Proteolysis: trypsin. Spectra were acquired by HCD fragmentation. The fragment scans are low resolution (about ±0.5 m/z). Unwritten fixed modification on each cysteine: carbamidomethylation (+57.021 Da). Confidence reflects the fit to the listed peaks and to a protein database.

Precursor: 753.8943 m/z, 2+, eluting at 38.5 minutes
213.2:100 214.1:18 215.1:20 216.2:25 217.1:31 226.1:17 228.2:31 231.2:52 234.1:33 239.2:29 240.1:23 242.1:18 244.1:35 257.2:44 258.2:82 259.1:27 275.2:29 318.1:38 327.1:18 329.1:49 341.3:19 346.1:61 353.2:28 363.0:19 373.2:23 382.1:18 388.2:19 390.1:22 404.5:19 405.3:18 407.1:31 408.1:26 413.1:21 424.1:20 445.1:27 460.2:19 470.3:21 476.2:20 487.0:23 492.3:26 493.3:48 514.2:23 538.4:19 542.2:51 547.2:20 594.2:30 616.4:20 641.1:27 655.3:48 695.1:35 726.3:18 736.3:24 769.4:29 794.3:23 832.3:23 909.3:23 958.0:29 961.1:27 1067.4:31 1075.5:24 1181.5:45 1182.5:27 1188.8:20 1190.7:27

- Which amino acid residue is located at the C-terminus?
  Lysine (K).

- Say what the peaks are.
  y3 390.1; y5 594.2; y6 695.1; y7 794.3; y8 909.3; y10 1067.4; y11 1181.5; b2 213.2; y3-NH3 373.2; y11 13C 1182.5

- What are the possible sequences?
  IVINGTDVTGFNEK
Confidence: 99%